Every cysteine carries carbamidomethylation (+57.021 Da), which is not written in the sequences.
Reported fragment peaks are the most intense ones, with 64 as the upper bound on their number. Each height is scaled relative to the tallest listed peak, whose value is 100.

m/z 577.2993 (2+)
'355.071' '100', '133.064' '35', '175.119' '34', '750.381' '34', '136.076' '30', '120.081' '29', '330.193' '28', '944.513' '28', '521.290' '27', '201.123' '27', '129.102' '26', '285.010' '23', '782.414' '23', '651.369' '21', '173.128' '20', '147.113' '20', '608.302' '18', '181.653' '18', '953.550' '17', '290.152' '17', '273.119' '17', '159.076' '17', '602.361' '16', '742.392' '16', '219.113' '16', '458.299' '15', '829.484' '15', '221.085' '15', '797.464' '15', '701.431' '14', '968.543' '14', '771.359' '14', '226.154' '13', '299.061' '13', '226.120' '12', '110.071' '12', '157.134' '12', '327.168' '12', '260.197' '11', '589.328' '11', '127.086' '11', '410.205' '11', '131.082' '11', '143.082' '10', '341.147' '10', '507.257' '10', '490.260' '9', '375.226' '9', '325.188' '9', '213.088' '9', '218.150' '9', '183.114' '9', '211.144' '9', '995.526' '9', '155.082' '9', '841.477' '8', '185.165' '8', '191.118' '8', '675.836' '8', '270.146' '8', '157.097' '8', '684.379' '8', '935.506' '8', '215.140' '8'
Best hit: TGNVMYLDIK
Estimated probability: 99%
Modified residues: none | Chemical formula: C51H84N12O16S | Calculated mass: 1152.5849 Da | Explained intensity: 18% | Backbone bonds with an ion: 7 of 9 | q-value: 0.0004 | Source protein: ESX-1 secretion system protein EccCa1 (eccCa1, P9WNB3) | Location: 455-464 | Precursor neutral mass: 1152.584 Da | Order taken from the database: T1-G2, Y6-L7
Assigned peaks: 136.076: imm(Y), 129.102: y1-H2O, 782.414: y6, 651.369: y5, 147.113: y1, 273.119: b3, 159.076: b2, 260.197: y2, 131.082: a2, 375.226: y3, 995.526: y8

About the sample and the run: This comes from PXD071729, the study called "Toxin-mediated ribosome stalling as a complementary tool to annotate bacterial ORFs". The biological source of the sample is Mycobacterium tuberculosis H37Rv. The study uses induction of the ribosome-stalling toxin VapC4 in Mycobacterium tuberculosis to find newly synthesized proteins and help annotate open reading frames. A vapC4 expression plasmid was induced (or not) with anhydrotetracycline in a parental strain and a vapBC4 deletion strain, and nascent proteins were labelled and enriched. Protease used: trypsin. The spectra were recorded on Orbitrap Eclipse.